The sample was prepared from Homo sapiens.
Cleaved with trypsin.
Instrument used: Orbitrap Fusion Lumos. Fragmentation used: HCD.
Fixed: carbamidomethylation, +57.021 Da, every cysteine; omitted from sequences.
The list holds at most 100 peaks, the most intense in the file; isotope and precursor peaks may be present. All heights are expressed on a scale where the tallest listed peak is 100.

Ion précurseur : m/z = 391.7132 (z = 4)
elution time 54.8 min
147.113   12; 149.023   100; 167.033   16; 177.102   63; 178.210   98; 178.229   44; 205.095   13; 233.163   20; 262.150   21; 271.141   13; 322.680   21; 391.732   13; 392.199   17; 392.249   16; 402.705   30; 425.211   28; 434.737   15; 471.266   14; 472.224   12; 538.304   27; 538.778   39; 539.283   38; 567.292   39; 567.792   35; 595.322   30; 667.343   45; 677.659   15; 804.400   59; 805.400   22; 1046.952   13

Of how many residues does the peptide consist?
The peptide is 12 residues long.

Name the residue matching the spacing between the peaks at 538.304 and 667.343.
The distance between the peaks is 129.039, which fits the residue mass of glutamate (E), 129.043.

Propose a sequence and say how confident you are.
LGFISK(gg)HELYSR
Certainty: firm, 99%
Other possibilities: none

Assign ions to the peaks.
y2 = 262.150; y6++ = 402.705; y3 = 425.211; y4 = 538.304; y8++ = 567.292; y8++ isotope = 567.792; y5 = 667.343; y6 = 804.400; y6 isotope = 805.400